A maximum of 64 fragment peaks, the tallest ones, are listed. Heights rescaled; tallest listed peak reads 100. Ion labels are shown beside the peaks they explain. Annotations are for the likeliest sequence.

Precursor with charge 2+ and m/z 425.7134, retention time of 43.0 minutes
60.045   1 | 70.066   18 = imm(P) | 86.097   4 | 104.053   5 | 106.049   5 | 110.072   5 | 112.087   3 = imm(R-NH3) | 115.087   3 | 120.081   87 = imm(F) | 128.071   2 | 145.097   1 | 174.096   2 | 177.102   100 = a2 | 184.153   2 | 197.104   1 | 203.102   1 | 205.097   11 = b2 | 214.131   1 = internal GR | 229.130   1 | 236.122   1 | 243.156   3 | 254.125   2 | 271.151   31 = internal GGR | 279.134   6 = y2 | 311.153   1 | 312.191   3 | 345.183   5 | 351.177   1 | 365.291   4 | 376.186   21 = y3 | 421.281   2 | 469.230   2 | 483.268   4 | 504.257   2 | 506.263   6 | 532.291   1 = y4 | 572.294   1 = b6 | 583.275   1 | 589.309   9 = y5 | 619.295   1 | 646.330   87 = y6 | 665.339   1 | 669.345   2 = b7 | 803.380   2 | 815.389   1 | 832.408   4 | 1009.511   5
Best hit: GFGGRPPY (confidence 0.99)
Formula: C40H55N11O10
Calculated mass: 849.4133 Da
Mass error: -1.3 ppm
Explained intensity: 81%
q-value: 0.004
Precursor neutral mass: 849.412 Da

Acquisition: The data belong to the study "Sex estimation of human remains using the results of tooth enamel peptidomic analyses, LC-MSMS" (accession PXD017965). Sample: Homo sapiens. Recorded for this sample: material: tooth enamel (archaeological remains). No protease was added before measurement. What were the spectra measured on? Q Exactive.